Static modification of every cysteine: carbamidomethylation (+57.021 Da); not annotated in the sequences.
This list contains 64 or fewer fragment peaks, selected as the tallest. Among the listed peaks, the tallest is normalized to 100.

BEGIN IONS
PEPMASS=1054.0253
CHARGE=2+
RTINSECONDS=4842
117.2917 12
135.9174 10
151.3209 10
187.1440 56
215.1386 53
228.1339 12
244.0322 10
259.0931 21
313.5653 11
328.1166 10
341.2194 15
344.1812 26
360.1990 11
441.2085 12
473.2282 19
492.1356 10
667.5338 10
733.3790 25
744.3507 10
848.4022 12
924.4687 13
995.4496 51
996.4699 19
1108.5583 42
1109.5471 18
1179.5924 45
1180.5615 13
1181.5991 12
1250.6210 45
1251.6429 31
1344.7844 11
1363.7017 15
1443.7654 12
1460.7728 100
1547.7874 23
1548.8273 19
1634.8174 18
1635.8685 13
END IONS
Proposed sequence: TLEESSPIAAIFDTENLEK
Estimated probability: 0.99
Chemical formula: C92H147N21O35; Precursor mass error: -0.4 ppm; Intensity explained: 68%; Bond coverage: 12 of 18; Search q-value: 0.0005; Protein: Desmoplakin (DSP, P15924); Residues: 2612-2630; Protein's organism: Homo sapiens; Peptide ends: one end was not made by the enzyme; Residues whose order the peaks leave open: T1-L2, T14-K19
Fragment ions: 187.1440 a2, 215.1386 b2, 228.1339 internal NL, 259.0931 internal EE, 344.1812 b3, 473.2282 b4, 733.3790 y6, 744.3507 b7, 848.4022 y7, 995.4496 y8, 1108.5583 y9, 1179.5924 y10, 1250.6210 y11, 1363.7017 y12, 1443.7654 y13-NH3, 1460.7728 y13, 1547.7874 y14, 1634.8174 y15

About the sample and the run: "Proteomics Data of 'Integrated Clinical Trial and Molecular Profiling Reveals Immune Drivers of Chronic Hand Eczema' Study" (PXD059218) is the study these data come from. Source species: Homo sapiens. The sample: material: skin. The protein sample was treated with trypsin for digestion. Tandem mass spectra were obtained on Orbitrap Exploris 480 by means of HCD fragmentation.